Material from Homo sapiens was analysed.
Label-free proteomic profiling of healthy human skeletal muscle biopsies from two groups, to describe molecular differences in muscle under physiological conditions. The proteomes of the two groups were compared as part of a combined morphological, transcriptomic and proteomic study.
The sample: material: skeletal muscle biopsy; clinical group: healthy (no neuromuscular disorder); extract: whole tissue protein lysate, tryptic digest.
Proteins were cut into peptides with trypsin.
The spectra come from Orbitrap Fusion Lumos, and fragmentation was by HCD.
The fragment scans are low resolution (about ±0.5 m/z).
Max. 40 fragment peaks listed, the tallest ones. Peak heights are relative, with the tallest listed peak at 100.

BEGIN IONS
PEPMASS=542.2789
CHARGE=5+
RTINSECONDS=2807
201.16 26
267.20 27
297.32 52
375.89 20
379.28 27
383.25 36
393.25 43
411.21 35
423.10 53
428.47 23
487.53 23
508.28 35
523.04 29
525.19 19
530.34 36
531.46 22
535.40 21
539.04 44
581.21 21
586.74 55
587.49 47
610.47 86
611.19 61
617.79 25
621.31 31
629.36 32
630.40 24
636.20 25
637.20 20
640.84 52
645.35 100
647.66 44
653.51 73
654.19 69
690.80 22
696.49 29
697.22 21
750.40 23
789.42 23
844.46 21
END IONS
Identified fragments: b6^2 (375.89); b3 or y6^2 (379.28); y8^2 (487.53); b4 (508.28); y9^2 (523.04); y4 (530.34); parent-18^5 (539.04); y15^3 (586.74); y16^3 (610.47); b5 (621.31); y5 (629.36); y17^3 (653.51); y18^3 (696.49); b6 or y13^2 (750.40); y7 (844.46)
ID: LQHELEEAEERADIAESQVNKLR, probability 50%; IQHELEEAEERADIAESQVNKLR, probability 50%
The I/L forms fit the peaks equally well.